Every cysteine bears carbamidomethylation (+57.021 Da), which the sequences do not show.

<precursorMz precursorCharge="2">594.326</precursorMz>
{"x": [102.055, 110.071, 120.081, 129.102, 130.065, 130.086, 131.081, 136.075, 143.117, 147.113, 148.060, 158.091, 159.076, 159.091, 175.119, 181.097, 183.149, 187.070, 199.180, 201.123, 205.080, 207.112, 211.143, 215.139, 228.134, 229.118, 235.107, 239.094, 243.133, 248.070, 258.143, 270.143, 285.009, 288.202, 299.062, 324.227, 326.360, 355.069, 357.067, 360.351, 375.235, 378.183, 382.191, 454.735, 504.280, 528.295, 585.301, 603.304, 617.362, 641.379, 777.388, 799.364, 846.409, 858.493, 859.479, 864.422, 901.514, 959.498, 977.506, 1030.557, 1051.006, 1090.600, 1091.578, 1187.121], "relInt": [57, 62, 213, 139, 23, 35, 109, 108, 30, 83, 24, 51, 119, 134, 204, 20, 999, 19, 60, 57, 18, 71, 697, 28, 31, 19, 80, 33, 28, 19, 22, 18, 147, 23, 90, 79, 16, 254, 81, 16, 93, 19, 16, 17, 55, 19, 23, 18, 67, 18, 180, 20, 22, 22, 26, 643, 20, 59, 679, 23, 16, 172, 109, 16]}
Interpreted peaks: immonium E at 102.055, y1-NH3 at 158.091, y1 at 175.119, a2 at 183.149, LS internal at 201.123, b2 at 211.143, LE-CO internal at 215.139, LE internal at 243.133, SC internal at 248.070, y2 at 288.202, b3 at 324.227, y3 at 375.235, y4 at 504.280, y5 at 617.362, y6 at 777.388, y7-H2O at 846.409, y7 at 864.422, y8-H2O at 959.498, y8 at 977.506, y9 at 1090.600
ID: PLLSCLESLR
Estimated probability: 99%
PTMs: only the fixed ones; Matched intensity: 63%; Bond coverage: 9 of 9; Protein: Protein diaphanous homolog 1 (DIAPH1, O60610); Taxon: Homo sapiens; Neutral mass: 1186.637 Da; Stretches of unproven order: none

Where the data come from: Species sampled: Homo sapiens. Acquired with HCD fragmentation.